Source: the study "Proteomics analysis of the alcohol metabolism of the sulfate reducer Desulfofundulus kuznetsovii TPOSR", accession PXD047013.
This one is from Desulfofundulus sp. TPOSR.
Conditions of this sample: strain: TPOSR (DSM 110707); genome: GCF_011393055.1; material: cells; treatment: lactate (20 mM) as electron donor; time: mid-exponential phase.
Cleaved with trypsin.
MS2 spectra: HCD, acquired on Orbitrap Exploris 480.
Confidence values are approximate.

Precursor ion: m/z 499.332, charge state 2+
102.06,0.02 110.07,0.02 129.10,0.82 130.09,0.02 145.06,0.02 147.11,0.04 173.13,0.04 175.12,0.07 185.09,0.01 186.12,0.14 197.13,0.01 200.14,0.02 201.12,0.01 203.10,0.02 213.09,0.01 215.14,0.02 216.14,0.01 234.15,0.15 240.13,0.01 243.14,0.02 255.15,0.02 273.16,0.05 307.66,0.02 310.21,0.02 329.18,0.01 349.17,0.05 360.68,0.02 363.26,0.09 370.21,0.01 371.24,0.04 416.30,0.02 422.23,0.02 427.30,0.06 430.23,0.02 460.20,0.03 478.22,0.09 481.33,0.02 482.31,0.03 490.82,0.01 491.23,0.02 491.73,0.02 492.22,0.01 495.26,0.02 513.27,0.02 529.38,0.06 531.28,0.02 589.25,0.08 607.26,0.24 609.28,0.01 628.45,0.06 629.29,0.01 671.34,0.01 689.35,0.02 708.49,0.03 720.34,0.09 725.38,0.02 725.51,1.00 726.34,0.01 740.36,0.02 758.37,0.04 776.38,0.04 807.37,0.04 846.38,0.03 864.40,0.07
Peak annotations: 175.12 = y(1), 416.30 = y(3), 529.38 = y(4), 628.45 = y(5), 725.51 = y(6), 363.26 = y(6)++, 427.30 = y(7)++, 145.06 = b(2), 273.16 = b(3), 370.21 = b(4), 708.49 = y(6)-NH3, 255.15 = b(3)-H2O, 490.82 = prec-NH3++, 310.21 = internal-PVL
Rank 1: SGKPVLLKR
Confidence in the match: 99%
Elemental formula: C45H84N14O11
Bonds covered: 6 of 8
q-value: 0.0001
Neutral mass: 996.649 Da